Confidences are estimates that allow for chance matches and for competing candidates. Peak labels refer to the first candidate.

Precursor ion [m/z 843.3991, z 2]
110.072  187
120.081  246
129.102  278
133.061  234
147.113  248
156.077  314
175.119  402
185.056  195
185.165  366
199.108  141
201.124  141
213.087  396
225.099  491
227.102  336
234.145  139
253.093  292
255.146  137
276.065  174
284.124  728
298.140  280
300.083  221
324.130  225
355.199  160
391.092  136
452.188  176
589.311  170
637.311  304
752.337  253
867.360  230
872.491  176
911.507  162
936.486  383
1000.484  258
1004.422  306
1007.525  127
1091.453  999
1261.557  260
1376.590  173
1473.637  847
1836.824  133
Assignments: {"y1": 175.119, "y4": 637.311, "y5": 752.337, "y6": 867.360, "y7": 1004.422, "y8": 1091.453, "y10": 1261.557, "y11": 1376.590, "y12": 1473.637, "a2": 185.165, "internal PD": 213.087, "internal SH": 225.099, "internal HD": 253.093, "internal PDA": 284.124, "immonium H": 110.072, "immonium F": 120.081}
Matches:
1. LVPDAVSHDDFWER [high]
Mods: none
Molecular formula: C76H108N20O24
Monoisotopic mass: 1684.7845 Da
Precursor error: -0.5 ppm
Matched intensity: 57%
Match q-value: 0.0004
Neutral mass: 1684.784 Da
Order taken from the database: L1-V2, A5-V6, F11-E13

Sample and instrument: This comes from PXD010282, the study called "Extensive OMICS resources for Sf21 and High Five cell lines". Species listed for the study: Spodoptera frugiperda and Trichoplusia ni. The sample: strain: Sf21; material: cells; extract: tryptic peptides, high pH reversed-phase prefractionated; method: MaxQuant Andromeda peak list, HCD FTMS. Protein digestion was performed with trypsin. Fragment peaks have been charge-reduced to 1+ wherever their charge could be determined.